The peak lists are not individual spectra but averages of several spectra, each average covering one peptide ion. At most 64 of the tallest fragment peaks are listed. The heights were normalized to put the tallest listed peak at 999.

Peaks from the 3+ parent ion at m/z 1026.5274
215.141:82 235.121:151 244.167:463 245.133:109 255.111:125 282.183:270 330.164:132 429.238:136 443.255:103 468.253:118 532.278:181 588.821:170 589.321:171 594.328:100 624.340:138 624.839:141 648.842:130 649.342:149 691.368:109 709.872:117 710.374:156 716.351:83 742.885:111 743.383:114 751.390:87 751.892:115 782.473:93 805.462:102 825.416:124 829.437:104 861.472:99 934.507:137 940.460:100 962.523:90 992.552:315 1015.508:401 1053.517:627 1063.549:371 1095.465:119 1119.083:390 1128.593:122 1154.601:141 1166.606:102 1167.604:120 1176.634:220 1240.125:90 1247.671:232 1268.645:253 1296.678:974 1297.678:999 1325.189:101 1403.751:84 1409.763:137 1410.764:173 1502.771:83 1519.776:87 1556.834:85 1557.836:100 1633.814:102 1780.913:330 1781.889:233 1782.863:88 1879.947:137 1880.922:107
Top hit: VSLELGGNAPFIVFDDADLDKAVEGALSSK
Match probability: 0.90
Other contenders: n/a
Modifications: none; Molecular formula: C137H217N33O47; Theoretical neutral mass: 3076.5605 Da; Cleavages seen: 10 of 29
Ions assigned: 282.18 = b3-H2O | 330.16 = internal SLE | 429.24 = b4 | 443.26 = internal SLEL | 691.37 = y7 | 861.47 = y9 | 1119.08 = y21++ | 1154.60 = y22++ | 1240.13 = y24++ | 1268.65 = y25++ | 1325.19 = y26++ | 1403.75 = y14 | 1633.81 = y16 | 1879.95 = y18 | 1880.92 = y18 M+1

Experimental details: The specimen is from Escherichia coli. Fragmentation: HCD.